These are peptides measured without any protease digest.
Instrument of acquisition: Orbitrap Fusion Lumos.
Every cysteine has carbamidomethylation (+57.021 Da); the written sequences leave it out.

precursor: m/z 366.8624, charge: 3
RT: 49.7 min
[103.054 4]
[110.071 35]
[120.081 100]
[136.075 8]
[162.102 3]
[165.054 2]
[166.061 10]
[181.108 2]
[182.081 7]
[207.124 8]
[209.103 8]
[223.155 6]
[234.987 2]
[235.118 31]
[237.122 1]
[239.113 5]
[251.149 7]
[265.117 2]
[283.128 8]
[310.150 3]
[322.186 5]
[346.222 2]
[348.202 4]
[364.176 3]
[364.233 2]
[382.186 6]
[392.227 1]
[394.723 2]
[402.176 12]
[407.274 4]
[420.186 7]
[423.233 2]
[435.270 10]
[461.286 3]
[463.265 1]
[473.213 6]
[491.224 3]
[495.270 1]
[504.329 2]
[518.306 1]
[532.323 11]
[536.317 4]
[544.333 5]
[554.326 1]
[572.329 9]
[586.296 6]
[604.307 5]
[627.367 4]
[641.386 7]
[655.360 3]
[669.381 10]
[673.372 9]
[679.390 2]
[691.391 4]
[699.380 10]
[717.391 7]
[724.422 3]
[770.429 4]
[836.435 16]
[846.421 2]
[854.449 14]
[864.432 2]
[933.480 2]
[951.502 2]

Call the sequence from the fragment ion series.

The neutral mass of the precursor (m/z 366.8624, 3+) is 1097.565 Da.

For the y series, read from the C-terminus and start from water plus a proton (19.018):
y1 182.081: +163.063 = Y
y2 283.128: +101.047 = T
y3 420.186: +137.058 = H
y4 491.224: +71.038 = A
y5 604.307: +113.083 = L/I
y6 717.391: +113.084 = L/I
y7 854.449: +137.058 = H
y8 951.502: +97.053 = P
MH+ - last y ion: 147.07 = F

From the N-terminus, the b series, with one proton (1.007) as its origin:
b? 382.186: +381.179 = a stretch that the mass alone does not identify
b? 495.270: +113.084 = L/I
b? 679.390: +184.120 = a gap that fits A + L/I (order open)
Delta mass, final b ion to full peptide (MH+ minus water): 401.17 = a stretch that the mass alone does not identify

We match the spectrum to FPHLLAHTY, calculated mass 1097.566 Da. Caveat: nothing in these steps tells L from I.

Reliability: 99%
Interpreted peaks: 120.081 imm. F, 110.071 imm. H, 235.118 int. PH, 836.435 y7-H2O+, 854.449 y7+, 402.176 y3-H2O+, 532.323 int. PHLLA, 435.270 int. HLLA, 699.380 y6-H2O+, 669.381 int. PHLLAH, 209.103 int. AH, 283.128 y2+, 136.075 imm. Y, 207.124 int. PH-CO, 182.081 y1+, 420.186 y3+, 251.149 int. HL, 717.391 y6+, 473.213 y4-H2O+, 223.155 int. HL-CO, 382.186 b3+, 586.296 y5-H2O+, 604.307 y5+, 322.186 int. LAH, 239.113 int. HT, 348.202 int. PHL, 491.224 y4+, 461.286 int. PHLL, 364.176 b3-H2O+, 310.150 int. AHT, 423.233 int. LAHT, 181.108 int. AH-CO, 364.233 int. HLL, 265.117 y2-H2O+, 951.502 y8+, 679.390 b6+, 495.270 b4+